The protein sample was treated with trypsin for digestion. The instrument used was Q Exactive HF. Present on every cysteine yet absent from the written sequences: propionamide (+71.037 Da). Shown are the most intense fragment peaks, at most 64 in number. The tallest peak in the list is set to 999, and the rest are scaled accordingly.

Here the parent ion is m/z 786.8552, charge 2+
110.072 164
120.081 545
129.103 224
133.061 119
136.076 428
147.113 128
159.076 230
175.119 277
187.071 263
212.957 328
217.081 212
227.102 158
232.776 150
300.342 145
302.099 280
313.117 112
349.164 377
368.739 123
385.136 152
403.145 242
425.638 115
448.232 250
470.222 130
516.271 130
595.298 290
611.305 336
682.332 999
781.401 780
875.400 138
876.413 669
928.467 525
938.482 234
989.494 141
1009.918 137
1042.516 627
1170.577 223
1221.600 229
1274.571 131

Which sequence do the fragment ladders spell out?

The neutral mass calculated from the precursor m/z 786.8552 and charge 2+ is 1571.696 Da.

y series, C-terminal residue first, counted from water plus a proton (19.018):
y1 175.119: +156.101 = R
y2 349.164: +174.045 = C(+71.04)
y3 448.232: +99.068 = V
y4 595.298: +147.066 = F
y5 682.332: +87.034 = S
y6 781.401: +99.069 = V
y7 928.467: +147.066 = F
y8 1042.516: +114.049 = N
y9 1170.577: +128.061 = Q
Remaining mass between the last y ion and MH+: 402.13 = an unread stretch

The b ions, taken from the N-terminus, build up from a proton (1.007):
b(n) 187.071: +186.064 = perhaps W, or A + D, or E + G (order unknown)
b(n) 302.099: +115.028 = D
b(n) 403.145: +101.046 = T

Result: (186.064 Da)DTQNFVSFVCR, incomplete where a mass is shown.

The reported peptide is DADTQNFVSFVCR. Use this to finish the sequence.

The gap of 186.064 is DA, calculated 186.064.
The peptide's calculated mass is 1571.704 Da.

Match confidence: 90%
Peak annotations: 120.081 [imm. F], 159.076 [a2], 175.119 [y1], 187.071 [b2], 217.081 [internal-DT], 302.099 [b3], 349.164 [y2], 385.136 [b4-H2O], 403.145 [b4], 448.232 [y3], 595.298 [y4], 682.332 [y5], 781.401 [y6], 928.467 [y7], 1042.516 [y8], 1170.577 [y9]